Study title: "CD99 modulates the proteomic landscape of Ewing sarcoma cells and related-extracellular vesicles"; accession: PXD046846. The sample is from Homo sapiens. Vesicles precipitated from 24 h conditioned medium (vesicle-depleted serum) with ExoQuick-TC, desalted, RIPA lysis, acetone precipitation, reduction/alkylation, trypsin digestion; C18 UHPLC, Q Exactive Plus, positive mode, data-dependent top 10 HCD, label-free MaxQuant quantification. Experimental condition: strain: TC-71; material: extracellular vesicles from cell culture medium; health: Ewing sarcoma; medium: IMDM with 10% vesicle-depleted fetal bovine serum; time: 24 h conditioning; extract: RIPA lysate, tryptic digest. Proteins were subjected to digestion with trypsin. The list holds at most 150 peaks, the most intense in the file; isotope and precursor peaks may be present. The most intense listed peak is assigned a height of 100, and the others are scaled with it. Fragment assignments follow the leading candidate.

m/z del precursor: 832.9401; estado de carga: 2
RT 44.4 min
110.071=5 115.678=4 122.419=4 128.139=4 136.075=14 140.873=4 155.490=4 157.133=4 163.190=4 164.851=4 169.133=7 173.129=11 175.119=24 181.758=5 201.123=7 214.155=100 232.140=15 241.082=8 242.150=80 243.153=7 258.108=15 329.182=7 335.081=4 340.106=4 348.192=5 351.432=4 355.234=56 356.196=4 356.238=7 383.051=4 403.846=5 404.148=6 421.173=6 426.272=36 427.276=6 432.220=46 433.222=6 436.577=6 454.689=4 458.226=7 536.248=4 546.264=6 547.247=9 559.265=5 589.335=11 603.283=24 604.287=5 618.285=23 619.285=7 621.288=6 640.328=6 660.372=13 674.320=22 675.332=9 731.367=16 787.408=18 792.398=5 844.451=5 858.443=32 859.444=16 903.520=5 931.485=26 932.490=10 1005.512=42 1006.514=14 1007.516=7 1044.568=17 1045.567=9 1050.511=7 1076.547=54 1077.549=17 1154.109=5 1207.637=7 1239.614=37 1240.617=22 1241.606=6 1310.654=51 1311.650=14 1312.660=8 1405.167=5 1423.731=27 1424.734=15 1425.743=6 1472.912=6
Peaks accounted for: 136.08 = Imm-Y | 175.12 = y1 | 214.16 = a2 | 242.15 = b2 | 243.15 = b2 13C | 258.11 = internal-QE | 348.19 = internal-LAY | 355.23 = b3 | 356.24 = b3 13C | 426.27 = b4 | 427.28 = b4 13C | 432.22 = y3 | 433.22 = y3 13C | 546.26 = y4 | 589.34 = b5 | 603.28 = y5 | 604.29 = y5 13C | 660.37 = b6 | 674.32 = y6 | 787.41 = y7 | 858.44 = y8 | 859.44 = y8 13C | 1005.51 = y9 | 1006.51 = y9 13C | 1007.52 = y9 13C2 | 1076.55 = y10 | 1077.55 = y10 13C | 1239.61 = y11 | 1240.62 = y11 13C | 1310.65 = y12 | 1311.65 = y12 13C | 1312.66 = y12 13C2 | 1423.73 = y13 | 1424.73 = y13 13C | 1425.74 = y13 13C2
What it could be:
- [Carbamidomethyl]-ALLAYAFALAGNQER - 0.75
- anything else - 0.25